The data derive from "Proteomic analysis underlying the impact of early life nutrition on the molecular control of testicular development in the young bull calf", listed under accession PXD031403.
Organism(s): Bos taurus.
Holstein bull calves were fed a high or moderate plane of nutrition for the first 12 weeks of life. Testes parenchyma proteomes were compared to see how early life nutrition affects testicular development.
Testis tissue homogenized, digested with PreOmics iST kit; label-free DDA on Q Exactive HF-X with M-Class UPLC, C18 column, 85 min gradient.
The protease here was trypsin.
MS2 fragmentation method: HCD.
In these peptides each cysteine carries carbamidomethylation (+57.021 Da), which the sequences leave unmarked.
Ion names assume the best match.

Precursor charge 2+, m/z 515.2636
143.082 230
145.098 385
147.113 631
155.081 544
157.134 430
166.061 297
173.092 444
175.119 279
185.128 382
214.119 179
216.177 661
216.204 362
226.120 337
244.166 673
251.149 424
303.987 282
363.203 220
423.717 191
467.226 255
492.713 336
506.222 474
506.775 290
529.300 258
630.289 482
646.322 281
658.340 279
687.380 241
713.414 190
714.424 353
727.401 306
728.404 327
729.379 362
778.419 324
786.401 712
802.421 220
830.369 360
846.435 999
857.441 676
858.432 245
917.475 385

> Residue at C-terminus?
The residue is lysine (K).

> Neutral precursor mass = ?
With 1.00728 as the proton mass, (m/z − 1.00728) × 2 = 1028.513 Da.

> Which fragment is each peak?
786.401 -> y(8) | 857.441 -> y(9) | 244.166 -> y(2) | 147.113 -> y(1) | 155.081 -> b(2)-18 | 173.092 -> b(2) | 145.098 -> a(2) | 729.379 -> y(7) | 226.120 -> b(3)-18 | 658.340 -> y(6) | 529.300 -> y(5)

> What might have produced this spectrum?
ATAGAEADVPK (confidence 99%)

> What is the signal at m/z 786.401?
Assignment for m/z 786.401: y(8), i.e. the last 8 residues (GAEADVPK), charge 1+.